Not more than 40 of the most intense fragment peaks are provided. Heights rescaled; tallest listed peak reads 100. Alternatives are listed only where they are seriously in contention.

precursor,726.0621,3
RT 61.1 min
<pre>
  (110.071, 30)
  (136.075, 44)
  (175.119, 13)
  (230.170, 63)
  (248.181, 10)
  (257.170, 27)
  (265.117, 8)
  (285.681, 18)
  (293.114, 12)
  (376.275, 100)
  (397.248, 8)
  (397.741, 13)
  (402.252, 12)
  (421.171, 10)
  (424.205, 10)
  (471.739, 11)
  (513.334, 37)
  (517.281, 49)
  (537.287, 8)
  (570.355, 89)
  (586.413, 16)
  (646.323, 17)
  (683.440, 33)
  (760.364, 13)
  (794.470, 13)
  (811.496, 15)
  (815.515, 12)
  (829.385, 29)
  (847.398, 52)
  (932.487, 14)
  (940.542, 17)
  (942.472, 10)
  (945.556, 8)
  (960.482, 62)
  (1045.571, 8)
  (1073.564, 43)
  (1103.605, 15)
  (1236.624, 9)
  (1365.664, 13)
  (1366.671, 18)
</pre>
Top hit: [TMT6plex]-TAN[Deamidated]EGGSLLYEQLGHK[TMT6plex]
Est. probability: 0.99
Alternative assignments: none found
Chemical formula: C90[13C]8H156N22[15N]2O31 | Intensity explained: 90% | Bond coverage: 13 of 15 | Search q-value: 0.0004 | Protein match: Sodium-coupled neutral amino acid symporter 2 (Slc38a2, Q8CFE6) | Location: 125-140 | Organism: Mus musculus | Precursor neutral mass: 2175.164 Da
Matched peaks: y1 (376.275) | y2 (513.334) | y2(2+) (257.170) | y3 (570.355) | y3(2+) (285.681) | y4 (683.440) | y5 (811.496) | y6 (940.542) | y7 (1103.605) | b2 (402.252) | b3 (517.281) | b4 (646.323) | b6 (760.364) | b7 (847.398) | b8 (960.482) | b9 (1073.564) | b10 (1236.624) | b11 (1365.664) | y5-NH3 (794.470) | y5-NH3(2+) (397.741) | b7-H2O (829.385) | b8-H2O (942.472) | a8 (932.487) | a9 (1045.571) | int YE-CO (265.117) | int YE (293.114) | int YEQ (421.171) | imm(H) (110.071) | imm(Y) (136.075) | whole tag (230.170) | b11+i (1366.671)

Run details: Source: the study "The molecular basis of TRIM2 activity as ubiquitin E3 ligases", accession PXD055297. The study's record names Homo sapiens and Mus musculus. Sample details: method: TMT isobaric labelling, high pH reversed-phase fractionation, nanoLC-MS/MS DDA; fraction: fraction 10. Enzyme: trypsin. The peptide ions were fragmented by HCD.